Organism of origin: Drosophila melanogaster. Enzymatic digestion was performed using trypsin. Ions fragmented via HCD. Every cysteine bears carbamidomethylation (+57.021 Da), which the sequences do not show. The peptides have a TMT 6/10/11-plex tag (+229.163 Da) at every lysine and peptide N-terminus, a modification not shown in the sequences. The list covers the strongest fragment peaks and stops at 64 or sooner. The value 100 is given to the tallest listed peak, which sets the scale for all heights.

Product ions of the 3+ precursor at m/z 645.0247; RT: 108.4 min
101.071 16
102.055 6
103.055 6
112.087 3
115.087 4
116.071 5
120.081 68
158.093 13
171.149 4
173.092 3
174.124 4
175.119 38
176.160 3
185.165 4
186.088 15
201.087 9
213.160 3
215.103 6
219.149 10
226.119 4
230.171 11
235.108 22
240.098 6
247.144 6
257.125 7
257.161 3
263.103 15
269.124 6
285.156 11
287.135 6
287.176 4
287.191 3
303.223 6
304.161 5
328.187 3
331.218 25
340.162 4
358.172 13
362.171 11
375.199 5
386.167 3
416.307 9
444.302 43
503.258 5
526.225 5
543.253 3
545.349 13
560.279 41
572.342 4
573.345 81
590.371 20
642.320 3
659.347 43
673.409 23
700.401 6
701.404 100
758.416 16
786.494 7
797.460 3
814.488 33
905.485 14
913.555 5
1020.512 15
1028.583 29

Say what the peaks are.
175.119 y1 +R; 304.161 y2 +E; 375.199 y3 +A; 503.258 y4 +Q; 560.279 y5 +G; 659.347 y6 +V; 758.416 y7 +V; 905.485 y8 +F; 1020.512 y9 +D; 331.218 b1 +T; 444.302 b2 +L; 573.345 b3 +E; 701.404 b4 +Q; 814.488 b5 +L; 913.555 b6 +V; 1028.583 b7 +D; 158.093 y1-NH3; 287.135 y2-NH3; 358.172 y3-NH3; 543.253 y5-NH3; 642.320 y6-NH3; 797.460 b5-NH3; 303.223 a1; 416.307 a2; 545.349 a3; 673.409 a4; 786.494 a5; 173.092 internal-AE-CO; 185.165 internal-LV-CO; 186.088 internal-GQ; 201.087 internal-AE; 213.160 internal-LV; 215.103 internal-VD; 219.149 internal-FV-CO; 235.108 internal-DF-CO; 247.144 internal-FV; 257.125 internal-GQA; 263.103 internal-DF; 285.156 internal-VGQ; 328.187 internal-LVD; 362.171 internal-VDF; 386.167 internal-GQAE; 101.071 immonium Q; 102.055 immonium E; 112.087 immonium R-NH3; 120.081 immonium F; 230.171 whole tag

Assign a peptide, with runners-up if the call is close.
TLEQLVDFVVGQAER
Estimated confidence: 99%

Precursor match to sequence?
From the calculated m/z, 645.0246, an error of +0.2 ppm follows.

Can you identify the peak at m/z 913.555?
The peak at m/z 913.555 is b6: the first 6 residues (TLEQLV), charge 1+.

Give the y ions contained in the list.
y1, y2, y3, y4, y5, y6, y7, y8 and y9.